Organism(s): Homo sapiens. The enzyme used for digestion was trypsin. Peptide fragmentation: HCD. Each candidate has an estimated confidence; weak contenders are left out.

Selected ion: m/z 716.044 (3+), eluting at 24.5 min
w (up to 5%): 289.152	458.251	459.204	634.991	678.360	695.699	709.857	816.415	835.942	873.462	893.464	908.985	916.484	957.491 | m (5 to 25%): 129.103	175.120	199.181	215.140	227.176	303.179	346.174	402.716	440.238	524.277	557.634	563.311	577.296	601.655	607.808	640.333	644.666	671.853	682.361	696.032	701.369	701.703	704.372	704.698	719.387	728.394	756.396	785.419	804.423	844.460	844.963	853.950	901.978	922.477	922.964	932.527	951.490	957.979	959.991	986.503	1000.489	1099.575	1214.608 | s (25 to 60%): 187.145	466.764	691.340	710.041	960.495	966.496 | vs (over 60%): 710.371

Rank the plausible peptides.
TLEDLRKNEDKLNHHQR
Confidence: high

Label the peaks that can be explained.
175.120 y1+, 187.145 a2+, 215.140 b2+, 289.152 y4++, 303.179 y2+, 346.174 y5++, 402.716 y6++, 440.238 y3+, 458.251 y7-NH3++, 459.204 b4+, 466.764 y7++, 524.277 y8++, 577.296 y4+, 601.655 y14+++, 607.808 b10++, 644.666 y15+++, 671.853 b11++, 682.361 y16+++, 691.340 y5+, 710.041 precursor-H2O+++, 710.371 precursor-NH3+++, 719.387 b12-H2O++, 728.394 b6+, 785.419 b13++, 804.423 y6+, 835.942 y13-NH3++, 844.460 y13++, 844.963 y13++ M+1, 853.950 b14++, 893.464 y14-NH3++, 901.978 y14++, 922.477 b15++, 932.527 y7+, 957.491 y15-H2O++, 957.979 y15-NH3++, 966.496 y15++, 986.503 b16++, 1099.575 b9+, 1214.608 b10+